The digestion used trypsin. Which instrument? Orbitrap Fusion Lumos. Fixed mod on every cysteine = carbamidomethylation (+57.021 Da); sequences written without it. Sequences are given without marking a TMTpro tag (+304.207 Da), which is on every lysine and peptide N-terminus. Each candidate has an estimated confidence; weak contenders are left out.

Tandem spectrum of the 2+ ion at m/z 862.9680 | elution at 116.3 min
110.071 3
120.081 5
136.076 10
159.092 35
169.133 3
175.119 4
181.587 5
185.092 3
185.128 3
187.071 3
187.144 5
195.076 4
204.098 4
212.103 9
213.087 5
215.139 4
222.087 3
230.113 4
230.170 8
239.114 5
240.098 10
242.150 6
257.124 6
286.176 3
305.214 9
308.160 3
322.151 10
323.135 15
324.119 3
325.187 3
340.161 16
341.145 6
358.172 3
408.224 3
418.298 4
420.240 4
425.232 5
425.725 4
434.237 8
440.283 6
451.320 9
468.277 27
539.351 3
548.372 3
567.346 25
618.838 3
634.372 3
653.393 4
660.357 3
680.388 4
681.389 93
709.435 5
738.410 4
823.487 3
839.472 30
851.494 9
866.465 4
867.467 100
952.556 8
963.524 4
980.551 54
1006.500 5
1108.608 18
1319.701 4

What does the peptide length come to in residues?
The peptide is 12 residues long.

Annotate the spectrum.
204.098 [y2+ +AN] | 468.277 [b1+ +Y] | 567.346 [b2+ +V] | 681.389 [b3+ +N] | 867.467 [b4+ +W] | 980.551 [b5+ +I] | 1108.608 [b6+ +Q] | 187.071 [y2-NH3+] | 257.124 [y3-H2O+] | 963.524 [b5-NH3+] | 1319.701 [b8-H2O+] | 440.283 [a1+] | 539.351 [a2+] | 653.393 [a3+] | 839.472 [a4+] | 952.556 [a5+] | 185.128 [int IA] | 187.144 [int TI-CO] | 212.103 [int QT-H2O] | 215.139 [int TI] | 230.113 [int QT] | 242.150 [int IQ] | 286.176 [int TIA] | 340.161 [int QQT-H2O] | 358.172 [int QQT] | 136.076 [Y immonium] | 159.092 [W immonium] | 305.214 [intact tag]

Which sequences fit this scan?
YVNWIQQTIAAN
Conf.: near certain, 99%

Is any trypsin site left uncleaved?
No, none.

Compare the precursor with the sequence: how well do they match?
Since the calculated m/z is 862.9682, the error works out to -0.2 ppm.